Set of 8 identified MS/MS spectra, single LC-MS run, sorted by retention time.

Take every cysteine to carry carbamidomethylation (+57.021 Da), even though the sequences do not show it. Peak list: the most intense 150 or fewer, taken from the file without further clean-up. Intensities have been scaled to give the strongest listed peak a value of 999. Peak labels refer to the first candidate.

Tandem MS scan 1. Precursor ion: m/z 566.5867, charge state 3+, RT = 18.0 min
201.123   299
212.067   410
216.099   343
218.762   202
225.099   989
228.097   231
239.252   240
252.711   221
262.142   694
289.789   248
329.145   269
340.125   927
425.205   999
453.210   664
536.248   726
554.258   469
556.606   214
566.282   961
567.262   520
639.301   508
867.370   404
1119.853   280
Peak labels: 262.142 is y2 +DK | 425.205 is y3 +Y | 639.301 is y5 +DV | 225.099 is b2 +SH | 340.125 is b3 +D | 453.210 is b4 +I | 554.258 is b5 +T | 536.248 is b5-H2O | 329.145 is internal NDV
Top hit: SHDITYNNNDVYDK
Certainty: 0.99
Modified residues: none
Mass error: +3.2 ppm

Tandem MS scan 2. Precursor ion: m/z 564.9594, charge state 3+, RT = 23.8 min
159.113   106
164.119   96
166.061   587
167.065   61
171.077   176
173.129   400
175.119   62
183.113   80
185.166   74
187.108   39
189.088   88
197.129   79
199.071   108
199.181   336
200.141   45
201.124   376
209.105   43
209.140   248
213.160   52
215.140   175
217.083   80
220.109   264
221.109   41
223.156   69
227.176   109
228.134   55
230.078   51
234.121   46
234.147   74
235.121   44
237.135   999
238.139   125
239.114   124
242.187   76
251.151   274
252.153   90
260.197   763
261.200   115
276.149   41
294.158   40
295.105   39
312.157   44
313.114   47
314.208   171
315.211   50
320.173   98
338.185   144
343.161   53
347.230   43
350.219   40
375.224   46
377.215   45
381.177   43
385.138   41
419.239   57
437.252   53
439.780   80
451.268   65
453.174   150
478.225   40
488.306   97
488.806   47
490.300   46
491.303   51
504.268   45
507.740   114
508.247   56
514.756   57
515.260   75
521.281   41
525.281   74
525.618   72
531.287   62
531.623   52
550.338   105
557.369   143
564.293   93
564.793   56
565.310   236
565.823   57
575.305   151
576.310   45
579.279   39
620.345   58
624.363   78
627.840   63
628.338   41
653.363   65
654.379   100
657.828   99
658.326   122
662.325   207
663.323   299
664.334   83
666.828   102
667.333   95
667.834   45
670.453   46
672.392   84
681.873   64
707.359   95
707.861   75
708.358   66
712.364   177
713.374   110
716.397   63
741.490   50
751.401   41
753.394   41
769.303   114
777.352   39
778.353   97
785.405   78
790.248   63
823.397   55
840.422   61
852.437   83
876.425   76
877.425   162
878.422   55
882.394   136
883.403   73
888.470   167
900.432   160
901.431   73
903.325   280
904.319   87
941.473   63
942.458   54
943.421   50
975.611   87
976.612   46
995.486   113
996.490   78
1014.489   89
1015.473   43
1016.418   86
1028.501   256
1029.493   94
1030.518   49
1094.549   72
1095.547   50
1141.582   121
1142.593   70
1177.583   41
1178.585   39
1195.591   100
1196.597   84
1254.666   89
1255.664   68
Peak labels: 260.197 is y2 +IK | 670.453 is y6 | 741.490 is y7 +A | 439.780 is y8²⁺ +H | 975.611 is y9 +P | 488.306 is y9²⁺ | 624.363 is y12²⁺ +GNT | 681.873 is y13²⁺ +D | 217.083 is b2 +ES | 242.187 is y2-H2O | 199.071 is b2-H2O | 313.114 is b3-H2O | 189.088 is a2 | 261.200 is y2 iso1 | 488.806 is y9²⁺ iso1 | 976.612 is y9 iso1
Top hit: ESNDGNTPHASPLIIK
Certainty: 0.90
Modified residues: none
Mass error: +5.0 ppm
Likely interfering peptide: VHTVLISTQHAEDIK [z=3] - 237.135 is b2 | 338.185 is b3 | 375.224 is y3 | 437.252 is b4 | 504.268 is y4 | 550.338 is b5 | 575.305 is y5 | 712.364 is y6 | 840.422 is y7 | 941.473 is y8 | 1028.501 is y9 | 1141.582 is y10 | 1254.666 is y11

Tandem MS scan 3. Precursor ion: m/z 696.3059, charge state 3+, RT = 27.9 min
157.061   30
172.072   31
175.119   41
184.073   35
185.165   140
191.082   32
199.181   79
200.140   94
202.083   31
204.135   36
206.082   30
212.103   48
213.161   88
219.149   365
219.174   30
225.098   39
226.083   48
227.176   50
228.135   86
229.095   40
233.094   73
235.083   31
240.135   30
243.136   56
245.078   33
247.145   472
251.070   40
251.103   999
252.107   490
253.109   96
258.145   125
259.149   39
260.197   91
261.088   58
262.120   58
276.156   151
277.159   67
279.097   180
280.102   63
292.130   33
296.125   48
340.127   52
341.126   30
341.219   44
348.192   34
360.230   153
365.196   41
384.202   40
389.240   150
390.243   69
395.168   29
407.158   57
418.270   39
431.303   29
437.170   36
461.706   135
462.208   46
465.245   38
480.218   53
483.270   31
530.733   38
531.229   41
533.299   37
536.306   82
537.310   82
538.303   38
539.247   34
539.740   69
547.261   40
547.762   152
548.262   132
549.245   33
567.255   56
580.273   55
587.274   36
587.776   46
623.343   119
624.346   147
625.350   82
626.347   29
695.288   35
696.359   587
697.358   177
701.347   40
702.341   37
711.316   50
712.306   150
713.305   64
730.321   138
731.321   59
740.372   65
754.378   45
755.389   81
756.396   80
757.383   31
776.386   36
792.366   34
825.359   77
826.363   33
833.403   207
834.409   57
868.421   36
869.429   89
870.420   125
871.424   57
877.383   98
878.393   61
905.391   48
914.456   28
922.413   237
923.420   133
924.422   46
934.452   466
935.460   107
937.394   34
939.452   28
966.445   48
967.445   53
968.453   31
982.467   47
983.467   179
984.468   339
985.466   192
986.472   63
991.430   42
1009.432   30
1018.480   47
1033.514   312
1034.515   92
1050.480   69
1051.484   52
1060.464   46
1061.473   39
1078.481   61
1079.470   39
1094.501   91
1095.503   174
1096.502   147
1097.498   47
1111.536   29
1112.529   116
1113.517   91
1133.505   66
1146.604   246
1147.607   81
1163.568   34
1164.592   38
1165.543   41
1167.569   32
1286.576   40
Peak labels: 204.135 is y2 +GK | 465.245 is y4 +NF | 580.273 is y5 +D | 711.316 is y6 +M | 825.359 is y7 +N | 922.413 is y8 +P | 461.706 is y8²⁺ | 1009.432 is y9 +S | 365.196 is b3 +NHL | 480.218 is b4 +D | 567.255 is b5 +S | 730.321 is b6 +Y | 877.383 is b7 +F | 991.430 is b8 +N | 539.740 is b9²⁺ +S | 905.391 is y8-NH3 | 1078.481 is y10-H2O | 1079.470 is y10-NH3 | 235.083 is b2-NH3 | 549.245 is b5-H2O | 712.306 is b6-H2O | 1060.464 is b9-H2O | 530.733 is b9-H2O²⁺ | 531.229 is b9-NH3²⁺ | 462.208 is y8²⁺ iso1 | 713.305 is b6-H2O iso1 | 731.321 is b6 iso1 | 826.363 is y7 iso1 | 878.393 is b7 iso1 | 923.420 is y8 iso1 | 924.422 is y8 iso2 | 1061.473 is b9-H2O iso1
Top hit: NHLDSYFNSSPNMDNFGK
Certainty: 0.95
Modified residues: none
Mass error: +5.2 ppm
Likely interfering peptide: DYQNNMSFLEK [z=2] - 276.156 is y2 | 279.097 is b2 | 389.240 is y3 | 407.158 is b3 | 536.306 is y4 | 623.343 is y5 | 754.378 is y6 | 868.421 is y7 | 982.467 is y8

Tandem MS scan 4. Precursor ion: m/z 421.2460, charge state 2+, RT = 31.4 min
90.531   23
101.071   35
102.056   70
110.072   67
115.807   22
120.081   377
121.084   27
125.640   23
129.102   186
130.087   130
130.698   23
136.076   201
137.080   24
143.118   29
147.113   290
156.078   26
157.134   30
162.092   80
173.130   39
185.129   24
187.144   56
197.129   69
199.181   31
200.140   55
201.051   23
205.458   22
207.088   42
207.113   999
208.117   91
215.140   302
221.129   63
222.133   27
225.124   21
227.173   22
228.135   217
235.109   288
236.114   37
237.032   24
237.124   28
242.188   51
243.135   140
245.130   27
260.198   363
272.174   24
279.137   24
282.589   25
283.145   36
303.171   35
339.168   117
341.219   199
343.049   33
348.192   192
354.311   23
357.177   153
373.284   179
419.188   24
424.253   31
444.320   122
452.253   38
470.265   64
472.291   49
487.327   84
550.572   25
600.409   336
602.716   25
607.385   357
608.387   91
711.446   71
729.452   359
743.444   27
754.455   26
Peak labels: 147.113 is y1 +K | 260.198 is y2 +L | 373.284 is y3 +L | 444.320 is y4 +A | 607.385 is y5 +Y | 754.455 is y6 +F | 235.109 is b2 +SF | 129.102 is y1-H2O | 130.087 is y1-NH3 | 242.188 is y2-H2O | 207.113 is a2 | 157.134 is internal AL-CO | 185.129 is internal AL | 348.192 is internal YAL | 120.081 is imm. F | 136.076 is imm. Y | 121.084 is imm. F iso1 | 137.080 is imm. Y iso1 | 208.117 is a2 iso1 | 236.114 is b2 iso1 | 608.387 is y5 iso1
Top hit: SFYALLK
Certainty: 0.99
Modified residues: none
Mass error: +3.5 ppm

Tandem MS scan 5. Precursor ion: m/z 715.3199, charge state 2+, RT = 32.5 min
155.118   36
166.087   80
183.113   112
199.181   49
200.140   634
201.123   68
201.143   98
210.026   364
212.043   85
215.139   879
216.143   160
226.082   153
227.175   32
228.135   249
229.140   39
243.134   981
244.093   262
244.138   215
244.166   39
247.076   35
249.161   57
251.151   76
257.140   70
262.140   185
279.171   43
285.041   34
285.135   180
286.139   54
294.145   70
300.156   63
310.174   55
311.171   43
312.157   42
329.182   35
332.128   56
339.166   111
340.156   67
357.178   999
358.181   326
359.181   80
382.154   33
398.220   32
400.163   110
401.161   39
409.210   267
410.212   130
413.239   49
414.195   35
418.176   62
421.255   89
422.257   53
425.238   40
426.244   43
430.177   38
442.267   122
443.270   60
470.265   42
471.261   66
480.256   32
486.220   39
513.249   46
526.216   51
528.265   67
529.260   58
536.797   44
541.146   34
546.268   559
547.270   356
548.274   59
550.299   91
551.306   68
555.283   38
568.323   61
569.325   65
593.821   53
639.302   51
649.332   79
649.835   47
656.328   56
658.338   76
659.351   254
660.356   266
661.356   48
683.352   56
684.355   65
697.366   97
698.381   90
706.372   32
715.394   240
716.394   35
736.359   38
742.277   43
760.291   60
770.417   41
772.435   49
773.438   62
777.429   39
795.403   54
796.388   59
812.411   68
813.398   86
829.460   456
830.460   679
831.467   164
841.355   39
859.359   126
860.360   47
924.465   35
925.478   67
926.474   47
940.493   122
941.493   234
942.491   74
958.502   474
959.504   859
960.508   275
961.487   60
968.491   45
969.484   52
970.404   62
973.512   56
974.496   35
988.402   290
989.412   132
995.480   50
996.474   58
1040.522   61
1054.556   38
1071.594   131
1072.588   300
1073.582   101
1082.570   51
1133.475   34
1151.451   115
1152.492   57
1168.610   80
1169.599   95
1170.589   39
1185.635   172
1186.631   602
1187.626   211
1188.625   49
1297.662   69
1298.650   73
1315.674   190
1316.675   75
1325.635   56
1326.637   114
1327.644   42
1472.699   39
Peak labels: 166.087 is y1 +F | 279.171 is y2 +I | 430.177 is b3 +EYH | 760.291 is b6 +NTD | 859.359 is b7 +V | 988.402 is b8 +E | 742.277 is b6-H2O | 841.355 is b7-H2O | 860.360 is b7 iso1 | 989.412 is b8 iso1
Top hit: EYHNTDVEYIF
Certainty: 0.90
Modified residues: none
Mass error: +3.8 ppm
Likely interfering peptide: IENIEGIIHFDK [z=2] - 243.134 is b2 | 262.140 is y2 | 357.178 is b3 | 409.210 is y3 | 470.265 is b4 | 546.268 is y4 | 656.328 is b6 | 659.351 is y5 | 772.435 is y6 | 829.460 is y7 | 958.502 is y8 | 1185.635 is y10

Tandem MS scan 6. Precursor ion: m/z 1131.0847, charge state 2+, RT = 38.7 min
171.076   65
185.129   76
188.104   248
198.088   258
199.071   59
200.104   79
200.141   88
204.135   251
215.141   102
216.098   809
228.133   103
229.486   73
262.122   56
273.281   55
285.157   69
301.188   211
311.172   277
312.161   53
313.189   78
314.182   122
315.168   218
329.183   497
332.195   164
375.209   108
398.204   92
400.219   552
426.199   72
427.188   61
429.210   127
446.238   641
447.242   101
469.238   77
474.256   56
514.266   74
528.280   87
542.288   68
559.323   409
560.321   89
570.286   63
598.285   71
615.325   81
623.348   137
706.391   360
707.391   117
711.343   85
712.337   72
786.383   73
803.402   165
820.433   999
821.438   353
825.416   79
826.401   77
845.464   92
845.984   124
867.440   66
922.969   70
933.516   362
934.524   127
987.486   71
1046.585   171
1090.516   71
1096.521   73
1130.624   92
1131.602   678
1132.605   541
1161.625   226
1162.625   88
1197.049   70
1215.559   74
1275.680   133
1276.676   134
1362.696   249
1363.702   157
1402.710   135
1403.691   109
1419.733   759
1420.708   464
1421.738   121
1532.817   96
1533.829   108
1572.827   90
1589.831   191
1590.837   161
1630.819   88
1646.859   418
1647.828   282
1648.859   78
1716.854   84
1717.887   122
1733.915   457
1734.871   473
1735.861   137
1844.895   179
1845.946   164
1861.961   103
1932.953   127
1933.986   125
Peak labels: 204.135 is y2 +GK | 332.195 is y3 +Q | 446.238 is y4 +N | 559.323 is y5 +L | 706.391 is y6 +F | 820.433 is y7 +N | 933.516 is y8 +I | 1046.585 is y9 +L | 1161.625 is y10 +D | 1275.680 is y11 +N | 1362.696 is y12 +S | 1419.733 is y13 +G | 1532.817 is y14 +L | 1589.831 is y15 +G | 1646.859 is y16 +G | 1733.915 is y17 +S | 867.440 is y17²⁺ | 1861.961 is y18 +Q | 1932.953 is y19 +A | 216.098 is b2 +NT | 329.183 is b3 +L | 400.219 is b4 +A | 528.280 is b5 +Q | 1215.559 is b13 | 314.182 is y3-H2O | 315.168 is y3-NH3 | 429.210 is y4-NH3 | 542.288 is y5-NH3 | 803.402 is y7-NH3 | 1402.710 is y13-NH3 | 1572.827 is y15-NH3 | 1716.854 is y17-NH3 | 1844.895 is y18-NH3 | 922.969 is y18-NH3²⁺ | 198.088 is b2-H2O | 199.071 is b2-NH3 | 311.172 is b3-H2O | 312.161 is b3-NH3 | 598.285 is b6-NH3 | 711.343 is b8-H2O | 712.337 is b8-NH3 | 825.416 is b9-NH3 | 188.104 is a2 | 301.188 is a3 | 185.129 is internal LA | 200.104 is internal AQ | 200.141 is internal IN-CO | 215.141 is internal TL | 228.133 is internal IN | 285.157 is internal GGLG | 313.189 is internal LAQ | 447.242 is y4 iso1 | 707.391 is y6 iso1 | 821.438 is y7 iso1 | 934.524 is y8 iso1 | 1162.625 is y10 iso1 | 1276.676 is y11 iso1 | 1363.702 is y12 iso1 | 1533.829 is y14 iso1 | 1590.837 is y15 iso1
Top hit: NTLAQSGGLGSNDLINFLNQGK
Certainty: 0.99
Modified residues: none
Mass error: +4.5 ppm

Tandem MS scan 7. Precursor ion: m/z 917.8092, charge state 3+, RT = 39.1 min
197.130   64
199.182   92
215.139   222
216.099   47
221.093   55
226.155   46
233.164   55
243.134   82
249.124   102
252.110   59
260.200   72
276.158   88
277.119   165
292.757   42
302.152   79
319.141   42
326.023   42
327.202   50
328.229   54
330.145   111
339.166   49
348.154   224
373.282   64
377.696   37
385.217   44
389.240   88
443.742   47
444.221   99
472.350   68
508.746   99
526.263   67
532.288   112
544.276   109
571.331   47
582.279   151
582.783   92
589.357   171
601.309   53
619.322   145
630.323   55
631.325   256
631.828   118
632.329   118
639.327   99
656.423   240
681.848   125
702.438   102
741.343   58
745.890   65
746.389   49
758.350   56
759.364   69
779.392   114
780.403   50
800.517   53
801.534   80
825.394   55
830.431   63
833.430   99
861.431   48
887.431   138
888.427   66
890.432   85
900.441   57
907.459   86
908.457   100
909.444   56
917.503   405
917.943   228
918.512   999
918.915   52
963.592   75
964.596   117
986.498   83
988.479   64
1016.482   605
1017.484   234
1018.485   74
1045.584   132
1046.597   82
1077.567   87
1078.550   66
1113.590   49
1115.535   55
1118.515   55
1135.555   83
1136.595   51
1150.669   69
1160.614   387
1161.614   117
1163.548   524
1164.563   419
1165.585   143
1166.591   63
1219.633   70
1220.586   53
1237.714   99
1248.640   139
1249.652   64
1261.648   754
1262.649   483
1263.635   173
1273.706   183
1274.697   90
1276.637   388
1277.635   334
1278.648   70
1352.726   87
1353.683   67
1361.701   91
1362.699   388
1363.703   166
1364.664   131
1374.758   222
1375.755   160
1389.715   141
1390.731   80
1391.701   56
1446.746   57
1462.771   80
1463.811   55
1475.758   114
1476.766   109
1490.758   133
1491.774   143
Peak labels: 276.158 is y2 +EK | 779.392 is y6 | 907.459 is y7 +Q | 1077.567 is y9 +GI | 1261.648 is y11 +PS | 631.325 is y11²⁺ | 1362.699 is y12 +T | 681.848 is y12²⁺ | 1475.758 is y13 +I | 385.217 is b3 +RID | 532.288 is b4 +F | 619.322 is b5 +S | 830.431 is b7 +PN | 887.431 is b8 +G | 444.221 is b8²⁺ | 1016.482 is b9 +E | 508.746 is b9²⁺ | 1163.548 is b10 +F | 582.279 is b10²⁺ | 1276.637 is b11 +L | 1389.715 is b12 +I | 1490.758 is b13 +T | 745.890 is b13²⁺ | 890.432 is y7-NH3 | 601.309 is b5-H2O | 1135.555 is a10 | 1248.640 is a11 | 1462.771 is a13 | 197.130 is internal IT-H2O | 215.139 is internal IT | 630.323 is internal PSGIQF | 582.783 is b10²⁺ iso1 | 631.828 is y11²⁺ iso1 | 632.329 is y11²⁺ iso2 | 746.389 is b13²⁺ iso1 | 780.403 is y6 iso1 | 888.427 is b8 iso1 | 1017.484 is b9 iso1 | 1018.485 is b9 iso2 | 1249.652 is a11 iso1 | 1262.649 is y11 iso1 | 1277.635 is b11 iso1 | 1278.648 is b11 iso2 | 1363.703 is y12 iso1 | 1476.766 is y13 iso1
Top hit: RIDFSPNGEFLITPSGIQFEQVEK
Certainty: 0.99
Modified residues: none
Mass error: +5.2 ppm
Likely interfering peptide: EFALTLDSQQISLLEK [z=2] - 277.119 is b2 | 348.154 is b3 | 389.240 is y3 | 589.357 is y5 | 702.438 is y6 | 1045.584 is y9 | 1160.614 is y10 | 1273.706 is y11 | 1374.758 is y12 | 1446.746 is b13

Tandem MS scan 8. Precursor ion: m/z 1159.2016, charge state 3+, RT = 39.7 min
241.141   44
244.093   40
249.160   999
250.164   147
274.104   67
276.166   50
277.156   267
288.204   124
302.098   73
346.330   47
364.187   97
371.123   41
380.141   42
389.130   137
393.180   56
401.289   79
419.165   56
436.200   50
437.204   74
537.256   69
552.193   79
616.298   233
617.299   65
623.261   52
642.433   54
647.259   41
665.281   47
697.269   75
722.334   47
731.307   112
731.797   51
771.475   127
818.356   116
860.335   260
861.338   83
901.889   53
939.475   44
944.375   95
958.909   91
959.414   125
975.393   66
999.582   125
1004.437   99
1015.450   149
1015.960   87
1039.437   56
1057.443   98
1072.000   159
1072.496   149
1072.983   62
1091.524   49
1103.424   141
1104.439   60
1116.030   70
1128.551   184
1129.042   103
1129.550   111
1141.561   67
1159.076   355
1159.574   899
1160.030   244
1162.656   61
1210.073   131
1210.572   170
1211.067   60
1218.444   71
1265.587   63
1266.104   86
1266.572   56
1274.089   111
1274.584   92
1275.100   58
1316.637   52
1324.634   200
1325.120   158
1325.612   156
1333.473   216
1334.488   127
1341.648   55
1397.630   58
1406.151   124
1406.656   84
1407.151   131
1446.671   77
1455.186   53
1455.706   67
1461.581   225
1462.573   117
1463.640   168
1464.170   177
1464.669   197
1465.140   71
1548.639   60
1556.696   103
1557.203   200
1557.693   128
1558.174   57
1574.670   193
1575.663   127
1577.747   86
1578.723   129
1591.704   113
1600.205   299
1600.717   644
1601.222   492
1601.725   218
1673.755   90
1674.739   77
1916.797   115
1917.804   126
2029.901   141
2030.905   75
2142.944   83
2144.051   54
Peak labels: 276.166 is y2 +TR | 436.200 is y3 +C | 697.269 is y5 +CT | 860.335 is y6 +Y | 1103.424 is y8 +QD | 1218.444 is y9 +D | 1333.473 is y10 +D | 1461.581 is y11 +K | 1574.670 is y12 +L | 1673.755 is y13 +V | 901.889 is y14²⁺ +E | 1916.797 is y15 +N | 958.909 is y15²⁺ | 2029.901 is y16 +L | 1015.450 is y16²⁺ | 2142.944 is y17 +L | 1072.000 is y17²⁺ | 1128.551 is y18²⁺ +L | 1210.073 is y19²⁺ +Y | 1274.089 is y20²⁺ +Q | 1324.634 is y21²⁺ +T | 1406.151 is y22²⁺ +Y | 1463.640 is y23²⁺ +D | 1556.696 is y25²⁺ +GE | 1600.205 is y26²⁺ +S | 277.156 is b2 +YI | 364.187 is b3 +S | 665.281 is b6 +GED | 1057.443 is b9 +YTQ | 1446.671 is b12 +YLL | 1600.717 is b26²⁺ | 419.165 is y3-NH3 | 1265.587 is y20-NH3²⁺ | 1397.630 is y22-NH3²⁺ | 647.259 is b6-H2O | 1039.437 is b9-H2O | 1591.704 is b26-H2O²⁺ | 249.160 is a2 | 244.093 is internal NE | 274.104 is internal SGE | 302.098 is internal GED | 389.130 is internal SGED | 250.164 is a2 iso1 | 861.338 is y6 iso1 | 959.414 is y15²⁺ iso1 | 1015.960 is y16²⁺ iso1 | 1072.496 is y17²⁺ iso1 | 1210.572 is y19²⁺ iso1 | 1211.067 is y19²⁺ iso2 | 1274.584 is y20²⁺ iso1 | 1406.656 is y22²⁺ iso1 | 1407.151 is y22²⁺ iso2 | 1462.573 is y11 iso1 | 1557.203 is y25²⁺ iso1 | 1557.693 is y25²⁺ iso2 | 1575.663 is y12 iso1 | 1601.222 is b26²⁺ iso1 | 1601.725 is b26²⁺ iso2 | 1917.804 is y15 iso1 | 2030.905 is y16 iso1
Top hit: YISGEDYTQYLLLNEVLKDDQDYCTCTR
Certainty: 0.99
Modified residues: only the fixed ones
Mass error: +6.7 ppm

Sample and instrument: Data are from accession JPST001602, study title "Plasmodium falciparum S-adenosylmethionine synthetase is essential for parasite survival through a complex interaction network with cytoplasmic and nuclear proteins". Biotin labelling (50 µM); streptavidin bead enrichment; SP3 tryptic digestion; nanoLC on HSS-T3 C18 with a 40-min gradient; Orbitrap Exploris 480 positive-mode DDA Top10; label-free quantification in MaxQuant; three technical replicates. Sample details: organism: Plasmodium falciparum; strain: NF54; extract: streptavidin pull-down of biotinylated proteins; method: nanoLC-MS/MS Orbitrap Exploris 480 DDA positive mode. Proteolytic enzyme: trypsin. MS2 fragmentation method: HCD.